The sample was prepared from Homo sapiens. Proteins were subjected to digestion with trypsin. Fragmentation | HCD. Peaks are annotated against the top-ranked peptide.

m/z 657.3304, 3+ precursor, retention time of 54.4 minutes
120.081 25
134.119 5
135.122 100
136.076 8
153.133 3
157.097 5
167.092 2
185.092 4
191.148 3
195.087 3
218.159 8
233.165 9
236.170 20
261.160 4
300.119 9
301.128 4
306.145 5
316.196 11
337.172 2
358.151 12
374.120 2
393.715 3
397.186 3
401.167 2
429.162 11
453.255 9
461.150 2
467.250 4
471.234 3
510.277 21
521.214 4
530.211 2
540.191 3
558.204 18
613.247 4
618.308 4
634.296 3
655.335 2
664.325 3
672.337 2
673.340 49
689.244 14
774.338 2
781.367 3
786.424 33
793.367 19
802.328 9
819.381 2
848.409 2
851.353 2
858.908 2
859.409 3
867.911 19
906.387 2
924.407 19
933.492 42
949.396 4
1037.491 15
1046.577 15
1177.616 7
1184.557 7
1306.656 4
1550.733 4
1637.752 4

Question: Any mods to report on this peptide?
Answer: Yes - a heavy SILAC label on K2 and a heavy SILAC label on K16.

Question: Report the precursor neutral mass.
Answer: 1968.969 Da, the result of (m/z minus 1.00728) times 3.

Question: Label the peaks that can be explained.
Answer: 135.12 = y1-H2O, 673.34 = y5, 933.49 = y7, 786.42 = y6, 120.08 = imm(F), 510.28 = y4, 236.17 = b2, 793.37 = b7, 924.41 = b8, 867.91 = y14^2+, 558.20 = int. PSDEE, 1046.58 = y8, 1037.49 = b9, 689.24 = int. PSDEEM, 358.15 = int. YGH, 316.20 = y2, 429.16 = int. PSDE, 453.26 = y3, 233.17 = int. LF-CO, 300.12 = int. PSD, 218.16 = b2-H2O, 136.08 = imm(Y), 1184.56 = b10, 1177.62 = y9, 157.10 = int. PS-CO, 185.09 = int. PS, 521.21 = int. YGHY, 1637.75 = y13, 467.25 = y7^2+, 1550.73 = y12, 1306.66 = y10, 261.16 = int. LF, 301.13 = int. HY, 471.23 = int. IYGH, 153.13 = y1, 859.41 = y14-H2O^2+ M+1, 195.09 = int. GH, 393.72 = y6^2+, 664.33 = b6, 397.19 = b7^2+, 337.17 = y5^2+, 858.91 = y14-H2O^2+, 374.12 = int. DEE, 167.09 = int. GH-CO, 461.15 = int. SDEE, 819.38 = y13^2+

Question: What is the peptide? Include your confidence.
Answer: {"TK(+6.02)PSDEEMLFIYGHYK(+6.02)": 0.99}

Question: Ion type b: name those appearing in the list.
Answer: b2, b6, b7, b8, b9 and b10.

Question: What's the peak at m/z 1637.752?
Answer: The ion at m/z 1637.752 is y13, corresponding to the last 13 residues (SDEEMLFIYGHYK), charge 1+.

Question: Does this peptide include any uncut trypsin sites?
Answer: Missed sites: 0.

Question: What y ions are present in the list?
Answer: y1, y2, y3, y4, y5, y6, y7, y8, y9, y10, y12, y13 and y14.